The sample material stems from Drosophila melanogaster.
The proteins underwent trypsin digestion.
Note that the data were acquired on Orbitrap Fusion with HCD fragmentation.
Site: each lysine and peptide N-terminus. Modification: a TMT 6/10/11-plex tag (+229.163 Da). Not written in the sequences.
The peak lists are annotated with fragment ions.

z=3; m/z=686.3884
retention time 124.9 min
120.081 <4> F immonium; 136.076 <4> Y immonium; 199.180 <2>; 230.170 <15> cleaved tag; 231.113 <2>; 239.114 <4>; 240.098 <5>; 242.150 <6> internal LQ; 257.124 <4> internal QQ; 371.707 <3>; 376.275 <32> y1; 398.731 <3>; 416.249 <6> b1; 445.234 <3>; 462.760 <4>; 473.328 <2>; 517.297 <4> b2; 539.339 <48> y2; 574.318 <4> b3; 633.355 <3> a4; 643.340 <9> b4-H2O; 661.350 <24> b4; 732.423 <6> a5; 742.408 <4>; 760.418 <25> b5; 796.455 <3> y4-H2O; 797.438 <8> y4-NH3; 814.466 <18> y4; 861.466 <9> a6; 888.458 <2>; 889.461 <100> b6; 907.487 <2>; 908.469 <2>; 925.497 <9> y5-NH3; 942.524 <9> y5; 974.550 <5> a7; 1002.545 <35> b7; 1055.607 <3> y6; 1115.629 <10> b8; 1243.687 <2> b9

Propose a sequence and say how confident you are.
WTGSVEILQQFYK [0.99]

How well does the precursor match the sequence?
The computed m/z is 686.3872; the error is therefore +1.7 ppm.

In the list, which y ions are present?
y1, y2, y4, y5 and y6.

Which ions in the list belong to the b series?
b1, b2, b3, b4, b5, b6, b7, b8 and b9.

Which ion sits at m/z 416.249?
m/z 416.249 is assigned as b1, that is, the first residue (W), charge 1+.